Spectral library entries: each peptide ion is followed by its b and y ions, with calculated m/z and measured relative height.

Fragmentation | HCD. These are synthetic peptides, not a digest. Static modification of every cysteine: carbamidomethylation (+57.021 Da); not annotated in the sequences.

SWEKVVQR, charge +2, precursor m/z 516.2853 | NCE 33
175.119 0.171 y1
274.119 0.488 b2
303.178 0.073 y2
315.208 0.049 y5^2
379.730 0.085 y6^2
402.246 0.268 y3
403.161 0.073 b3
472.769 0.146 y7^2
501.314 0.476 y4
531.256 0.024 b4
629.409 0.622 y5
729.393 0.024 b6
758.452 1.000 y6
857.452 0.012 b7

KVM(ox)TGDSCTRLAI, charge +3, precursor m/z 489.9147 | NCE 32
132.102 1.000 y1
203.139 0.220 y2
228.171 0.070 b2
267.141 0.030 b5^2
316.223 0.010 y3
324.655 0.040 b6^2
367.205 0.050 y6^2
368.171 0.070 b7^2
375.206 0.140 b3
410.721 0.020 y7^2
476.254 0.070 b4
533.275 0.070 b5
573.372 0.700 y5
576.760 0.510 b10^2
633.302 0.280 b11^2
648.302 0.350 b6
668.821 0.420 b12^2
733.403 0.170 y6
735.334 0.070 b7
820.435 0.060 y7
935.461 0.020 y8

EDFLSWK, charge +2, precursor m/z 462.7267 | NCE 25
147.113 0.140 y1
245.077 0.080 b2
333.192 0.190 y2
340.692 0.120 y5^2
392.145 0.020 b3
420.224 1.000 y3
533.308 0.370 y4
680.377 0.240 y5
795.404 0.060 y6

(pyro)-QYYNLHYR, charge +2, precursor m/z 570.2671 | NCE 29
175.119 0.230 y1
275.103 0.030 b2
294.666 0.040 y4^2
338.182 0.640 y2
351.688 0.190 y5^2
433.219 0.320 y6^2
438.166 0.180 b3
475.241 1.000 y3
514.751 0.030 y7^2
552.209 0.230 b4
588.325 0.440 y4
665.293 0.130 b5
702.368 0.370 y5
802.352 0.110 b6
865.432 0.090 y6
965.415 0.030 b7